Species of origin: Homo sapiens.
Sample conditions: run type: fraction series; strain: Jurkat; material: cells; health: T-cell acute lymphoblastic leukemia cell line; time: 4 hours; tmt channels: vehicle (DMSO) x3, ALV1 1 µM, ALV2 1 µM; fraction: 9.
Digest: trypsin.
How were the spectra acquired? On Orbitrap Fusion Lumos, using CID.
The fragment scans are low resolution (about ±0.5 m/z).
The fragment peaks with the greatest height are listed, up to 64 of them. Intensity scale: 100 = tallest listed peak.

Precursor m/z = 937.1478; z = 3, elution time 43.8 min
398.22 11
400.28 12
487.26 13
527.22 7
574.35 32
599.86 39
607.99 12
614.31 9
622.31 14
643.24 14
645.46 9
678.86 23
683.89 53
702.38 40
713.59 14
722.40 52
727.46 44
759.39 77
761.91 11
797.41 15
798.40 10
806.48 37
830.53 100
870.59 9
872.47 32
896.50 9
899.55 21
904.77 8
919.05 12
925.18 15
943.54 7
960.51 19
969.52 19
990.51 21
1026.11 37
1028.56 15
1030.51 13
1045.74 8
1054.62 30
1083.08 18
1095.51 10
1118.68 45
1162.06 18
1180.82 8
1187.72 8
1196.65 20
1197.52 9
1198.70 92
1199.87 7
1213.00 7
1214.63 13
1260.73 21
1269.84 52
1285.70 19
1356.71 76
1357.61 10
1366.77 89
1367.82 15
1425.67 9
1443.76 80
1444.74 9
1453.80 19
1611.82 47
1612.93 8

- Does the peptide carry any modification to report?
  Yes, it carries acetylation on the N-terminus and a TMT 6/10/11-plex tag on K7.

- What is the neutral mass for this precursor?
  (m/z − 1.00728) × 3 = 2808.422 Da.

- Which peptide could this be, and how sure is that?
  1) (+42.01)-ASGSAGK(+229.16)PTGEAASPAPASAIGGASSQPR: 0.99

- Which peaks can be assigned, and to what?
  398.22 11 b5-H2O
400.28 12 y3
487.26 13 y4
527.22 7 n/a
574.35 32 y5
599.86 39 y13^2
607.99 12 b11^2
614.31 9 n/a
622.31 14 n/a
643.24 14 n/a
645.46 9 y6
678.86 23 b13^2
683.89 53 y15^2
702.38 40 y7
713.59 14 b14-H2O^2
722.40 52 b14^2
727.46 44 y16^2
759.39 77 y8
761.91 11 b15-H2O^2
797.41 15 b16-H2O^2
798.40 10 n/a
806.48 37 b16^2
830.53 100 b7
870.59 9 y27^3
872.47 32 y9
896.50 9 n/a
899.55 21 a8 or y28^3
904.77 8 n/a
919.05 12 n/a
925.18 15 b19-H2O^2
943.54 7 y10
960.51 19 b20-H2O^2
969.52 19 b20^2
990.51 21 y22^2
1026.11 37 b21^2
1028.56 15 b9
1030.51 13 y11
1045.74 8 b22-H2O^2
1054.62 30 b22^2
1083.08 18 b23^2
1095.51 10 n/a
1118.68 45 b24^2
1162.06 18 b25^2
1180.82 8 n/a
1187.72 8 n/a
1196.65 20 b11-H2O or b26-H2O^2
1197.52 9 n/a
1198.70 92 y13
1199.87 7 y13+i
1213.00 7 n/a
1214.63 13 b11
1260.73 21 b27-H2O^2
1269.84 52 b27^2 or y14
1285.70 19 b12
1356.71 76 b13
1357.61 10 b13+i
1366.77 89 y15
1367.82 15 y15+i
1425.67 9 n/a
1443.76 80 b14
1444.74 9 b14+i
1453.80 19 y16
1611.82 47 b16
1612.93 8 b16+i

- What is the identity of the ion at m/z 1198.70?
  The ion at m/z 1198.70 is y13, corresponding to the last 13 residues (PASAIGGASSQPR), charge 1+.